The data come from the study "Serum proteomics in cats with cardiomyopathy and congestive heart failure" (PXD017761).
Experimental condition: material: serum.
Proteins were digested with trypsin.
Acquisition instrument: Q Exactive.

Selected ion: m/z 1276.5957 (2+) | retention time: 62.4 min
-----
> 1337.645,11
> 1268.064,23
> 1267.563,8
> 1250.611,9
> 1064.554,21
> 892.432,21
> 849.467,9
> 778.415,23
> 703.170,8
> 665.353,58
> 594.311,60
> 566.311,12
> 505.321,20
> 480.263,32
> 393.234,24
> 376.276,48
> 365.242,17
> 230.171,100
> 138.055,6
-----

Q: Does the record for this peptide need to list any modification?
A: Yes, specifically a TMT 6/10/11-plex tag on the N-terminus, carbamidomethylation on C7, carbamidomethylation on C16 and a TMT 6/10/11-plex tag on K18.

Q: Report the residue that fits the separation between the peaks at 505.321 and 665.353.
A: It works out to 160.032, which fits cysteine (C) with carbamidomethylation (residue mass 160.031).

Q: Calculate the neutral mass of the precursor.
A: Take the m/z, subtract 1.00728, multiply what remains by 2, and you get 2551.177 Da.

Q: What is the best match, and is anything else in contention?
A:
1. [+229.1629]-YSNPSNC[+57.0215]YSGESQAIC[+57.0215]EK[+229.1629], probability 0.99

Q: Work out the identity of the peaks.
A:
- 230.171: whole tag
- 594.311: b3
- 665.353: y3
- 376.276: y1
- 480.263: b2
- 393.234: b1
- 1268.064: p-NH3 2+
- 892.432: b6
- 1064.554: y7
- 505.321: y2
- 365.242: a1
- 566.311: a3
- 1337.645: y10
- 1250.611: y9
- 849.467: y5
- 1267.563: p-H2O 2+

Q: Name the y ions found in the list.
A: y1, y2, y3, y5, y7, y9 and y10.

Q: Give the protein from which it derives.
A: Alpha-2-macroglobulin (A2M, A0ABI7YCN6), residues 261 to 278.